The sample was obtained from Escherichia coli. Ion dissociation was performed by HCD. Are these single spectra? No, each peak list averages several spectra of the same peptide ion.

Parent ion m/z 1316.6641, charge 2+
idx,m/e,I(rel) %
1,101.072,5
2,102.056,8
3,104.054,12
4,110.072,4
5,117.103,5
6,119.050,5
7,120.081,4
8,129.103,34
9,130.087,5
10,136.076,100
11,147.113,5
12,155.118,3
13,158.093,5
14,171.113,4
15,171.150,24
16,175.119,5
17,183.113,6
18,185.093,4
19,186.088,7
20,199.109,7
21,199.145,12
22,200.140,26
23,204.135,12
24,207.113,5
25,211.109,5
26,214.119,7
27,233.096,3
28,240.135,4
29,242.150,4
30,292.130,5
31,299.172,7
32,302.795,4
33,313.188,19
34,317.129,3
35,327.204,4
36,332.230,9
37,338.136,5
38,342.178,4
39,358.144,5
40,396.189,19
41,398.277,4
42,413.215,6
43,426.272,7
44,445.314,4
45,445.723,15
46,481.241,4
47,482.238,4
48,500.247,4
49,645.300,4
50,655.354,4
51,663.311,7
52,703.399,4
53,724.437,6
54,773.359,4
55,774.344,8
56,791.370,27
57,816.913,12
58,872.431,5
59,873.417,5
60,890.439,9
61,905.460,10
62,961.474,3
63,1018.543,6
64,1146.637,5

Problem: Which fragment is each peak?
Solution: {"y1": 147.113, "y2": 204.135, "y3": 332.230, "y4": 445.314, "y6": 703.399, "y8": 905.460, "y9": 1018.543, "y10": 1146.637, "y14++": 816.913, "b2": 199.145, "b3": 313.188, "b4": 426.272, "b7": 724.437, "y1-H2O": 129.103, "y1-NH3": 130.087, "y15-H2O++": 872.431, "a2": 171.150, "a4": 398.277, "internal INA": 299.172, "internal VNI": 327.204, "internal PEM": 358.144, "immonium E": 102.056, "immonium M": 104.054}

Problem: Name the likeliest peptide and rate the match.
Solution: VVNIINAM(ox)EPEMEKLSDEELKGK (highly likely, 95%)